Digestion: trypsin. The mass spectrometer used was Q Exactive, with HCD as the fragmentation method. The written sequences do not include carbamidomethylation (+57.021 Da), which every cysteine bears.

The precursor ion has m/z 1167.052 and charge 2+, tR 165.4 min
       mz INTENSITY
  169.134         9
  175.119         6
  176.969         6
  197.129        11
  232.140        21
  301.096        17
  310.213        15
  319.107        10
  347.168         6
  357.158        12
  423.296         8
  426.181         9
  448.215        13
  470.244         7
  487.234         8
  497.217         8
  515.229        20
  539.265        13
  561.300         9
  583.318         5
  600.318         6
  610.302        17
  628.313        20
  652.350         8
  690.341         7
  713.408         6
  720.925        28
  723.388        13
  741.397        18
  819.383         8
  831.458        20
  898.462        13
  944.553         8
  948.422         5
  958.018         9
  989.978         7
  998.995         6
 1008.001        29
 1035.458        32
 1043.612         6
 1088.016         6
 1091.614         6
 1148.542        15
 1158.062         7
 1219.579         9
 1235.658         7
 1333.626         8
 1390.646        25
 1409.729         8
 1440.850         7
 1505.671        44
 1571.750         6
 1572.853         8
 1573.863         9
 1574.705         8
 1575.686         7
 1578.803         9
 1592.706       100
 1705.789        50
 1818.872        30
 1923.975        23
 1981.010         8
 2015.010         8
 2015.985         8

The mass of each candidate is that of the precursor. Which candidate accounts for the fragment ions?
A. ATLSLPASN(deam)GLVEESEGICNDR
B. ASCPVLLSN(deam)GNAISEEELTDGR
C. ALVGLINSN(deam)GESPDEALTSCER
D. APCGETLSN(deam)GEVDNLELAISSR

Candidate B.

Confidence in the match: firm, 99%
Marked peaks: PV-CO internal at 169.134, y1 at 175.119, PV internal at 197.129, y2 at 232.140, b3-H2O at 301.096, PVL internal at 310.213, b3 at 319.107, y3 at 347.168, CPV internal at 357.158, PVLL internal at 423.296, y4 at 448.215, CPVL internal at 470.244, a5 at 487.234, b5-H2O at 497.217, b5 at 515.229, y5 at 561.300, a6 at 600.318, b6 at 628.313, y6 at 690.341, b7-H2O at 723.388, b7 at 741.397, y7 at 819.383, y8 at 948.422, y19-H2O++ at 998.995, y19++ at 1008.001, y9 at 1035.458, y20++ at 1088.016, y10 at 1148.542, y11 at 1219.579, y12 at 1333.626, y13 at 1390.646, y14 at 1505.671, y15-H2O at 1574.705, y15-NH3 at 1575.686, y15 at 1592.706, y16 at 1705.789, y17 at 1818.872, y19 at 2015.010